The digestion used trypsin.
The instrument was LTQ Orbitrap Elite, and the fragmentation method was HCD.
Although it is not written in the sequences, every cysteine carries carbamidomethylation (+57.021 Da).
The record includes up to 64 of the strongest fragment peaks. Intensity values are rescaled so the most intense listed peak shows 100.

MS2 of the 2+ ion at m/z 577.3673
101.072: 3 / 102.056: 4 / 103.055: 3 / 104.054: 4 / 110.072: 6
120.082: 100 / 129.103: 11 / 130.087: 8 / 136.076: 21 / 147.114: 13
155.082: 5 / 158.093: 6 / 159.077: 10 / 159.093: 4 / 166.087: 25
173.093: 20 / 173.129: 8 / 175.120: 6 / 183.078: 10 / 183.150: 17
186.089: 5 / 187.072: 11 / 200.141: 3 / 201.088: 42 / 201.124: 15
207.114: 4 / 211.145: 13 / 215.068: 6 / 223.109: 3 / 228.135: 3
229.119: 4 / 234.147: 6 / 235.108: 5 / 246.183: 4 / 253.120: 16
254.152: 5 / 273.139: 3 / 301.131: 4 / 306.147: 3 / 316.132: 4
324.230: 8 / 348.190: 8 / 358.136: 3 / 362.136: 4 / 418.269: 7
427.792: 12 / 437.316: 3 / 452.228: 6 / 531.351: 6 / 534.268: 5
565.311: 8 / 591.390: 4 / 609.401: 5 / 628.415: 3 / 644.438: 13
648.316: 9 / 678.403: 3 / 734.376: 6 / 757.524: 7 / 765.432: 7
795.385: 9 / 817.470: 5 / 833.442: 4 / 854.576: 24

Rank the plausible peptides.
EAVPLLLTAVK
Posterior probability: 0.99
Competing matches: none

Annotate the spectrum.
[(102.056, "a1"), (129.103, "y1-H2O"), (130.087, "y1-NH3"), (147.114, "y1"), (173.093, "a2"), (183.078, "b2-H2O"), (201.088, "b2"), (246.183, "y2"), (324.230, "int. PLL"), (418.269, "y4"), (427.792, "y8++"), (437.316, "int. PLLL"), (531.351, "y5"), (609.401, "int. PLLLTA"), (644.438, "y6"), (757.524, "y7"), (854.576, "y8")]
Further peaks fit a co-eluting peptide: NAGDMINSYSILYNR [z=3] - y1 175.120, b2 186.089, b4 358.136, y3 452.228, y4 565.311, y6 765.432